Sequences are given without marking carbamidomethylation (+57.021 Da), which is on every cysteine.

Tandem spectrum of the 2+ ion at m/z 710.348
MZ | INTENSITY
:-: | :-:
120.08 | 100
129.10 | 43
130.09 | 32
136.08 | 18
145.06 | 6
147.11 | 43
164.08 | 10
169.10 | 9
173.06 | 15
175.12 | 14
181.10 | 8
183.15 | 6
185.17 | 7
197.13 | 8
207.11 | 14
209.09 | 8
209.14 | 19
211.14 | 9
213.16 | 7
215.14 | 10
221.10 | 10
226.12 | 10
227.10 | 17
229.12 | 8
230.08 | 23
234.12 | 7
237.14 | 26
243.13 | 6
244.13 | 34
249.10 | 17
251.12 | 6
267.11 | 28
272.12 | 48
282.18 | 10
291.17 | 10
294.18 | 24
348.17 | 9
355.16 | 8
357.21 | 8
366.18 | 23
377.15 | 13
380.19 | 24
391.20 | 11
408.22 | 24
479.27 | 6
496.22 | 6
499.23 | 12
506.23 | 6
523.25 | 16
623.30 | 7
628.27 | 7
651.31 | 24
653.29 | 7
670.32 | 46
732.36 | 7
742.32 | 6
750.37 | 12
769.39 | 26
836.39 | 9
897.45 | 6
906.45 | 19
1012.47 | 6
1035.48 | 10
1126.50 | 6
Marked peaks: 120.08 [immonium F]; 129.10 [y1-H2O]; 130.09 [y1-NH3]; 145.06 [a2]; 147.11 [y1]; 173.06 [b2]; 185.17 [internal VI-CO]; 209.14 [internal HV-CO]; 213.16 [internal VI]; 215.14 [internal IE-CO]; 237.14 [internal HV]; 243.13 [internal IE]; 244.13 [a3]; 249.10 [internal EH-H2O]; 267.11 [internal EH]; 272.12 [b3]; 294.18 [y2]; 348.17 [internal EHV-H2O]; 366.18 [internal EHV]; 377.15 [internal FDN]; 380.19 [internal IEH]; 391.20 [y3-NH3]; 408.22 [y3]; 499.23 [internal HVFD]; 506.23 [y4-NH3]; 523.25 [y4]; 651.31 [b6]; 653.29 [y5-NH3]; 670.32 [y5]; 732.36 [b7-H2O]; 750.37 [b7]; 769.39 [y6]; 897.45 [b8]; 906.45 [y7]; 1012.47 [b9]; 1035.48 [y8]; 1126.50 [b10]
Putative peptide: N[Deamidated]GVIEHVFDNFK
P(correct): 0.98
Modified residues: deamidation on N1 | Molecular formula: C65H94N16O20 | Calculated monoisotopic mass: 1418.6830 Da | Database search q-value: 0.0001 | Protein: thioredoxin-dependent peroxiredoxin (bcp, B4EY80) | Organism: Proteus mirabilis | Order not fixed by the main ion series: N1-G2

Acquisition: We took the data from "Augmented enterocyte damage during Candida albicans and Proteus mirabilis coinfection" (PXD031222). Species in the dataset: Candida albicans and Proteus mirabilis HI4320. The peptides result from digestion with trypsin. Data were collected on Q Exactive HF.